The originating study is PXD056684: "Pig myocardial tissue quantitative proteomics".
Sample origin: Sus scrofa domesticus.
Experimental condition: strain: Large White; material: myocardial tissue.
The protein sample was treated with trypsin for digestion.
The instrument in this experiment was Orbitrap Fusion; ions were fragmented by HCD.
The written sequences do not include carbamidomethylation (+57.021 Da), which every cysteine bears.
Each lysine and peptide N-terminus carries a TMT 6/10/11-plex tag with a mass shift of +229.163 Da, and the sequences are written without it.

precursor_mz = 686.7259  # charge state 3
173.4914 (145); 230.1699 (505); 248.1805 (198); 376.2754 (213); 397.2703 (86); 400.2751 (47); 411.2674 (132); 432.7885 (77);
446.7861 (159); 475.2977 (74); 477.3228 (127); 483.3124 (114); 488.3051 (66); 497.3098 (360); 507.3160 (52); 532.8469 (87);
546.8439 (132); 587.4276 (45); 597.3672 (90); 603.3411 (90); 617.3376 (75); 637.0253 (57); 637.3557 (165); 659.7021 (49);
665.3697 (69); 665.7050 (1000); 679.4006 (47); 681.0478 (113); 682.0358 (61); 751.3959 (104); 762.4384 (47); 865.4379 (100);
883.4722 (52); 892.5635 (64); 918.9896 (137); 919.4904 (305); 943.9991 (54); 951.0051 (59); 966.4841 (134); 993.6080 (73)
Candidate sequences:
#1 KAYATVTNNCTK | 0.99
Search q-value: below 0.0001
Order not shown by the fragments: A2-Y3
Peak labels: 230.1699: tag ion, 376.2754: y1, 411.2674: b3^2, 446.7861: b4^2, 477.3228: y2, 488.3051: b5-H2O^2, 497.3098: b5^2, 546.8439: b6^2, 587.4276: b1, 597.3672: b7^2, 637.3557: y3, 681.0478: precursor-NH3^3, 751.3959: y4, 865.4379: y5, 892.5635: b4, 966.4841: y6, 993.6080: b5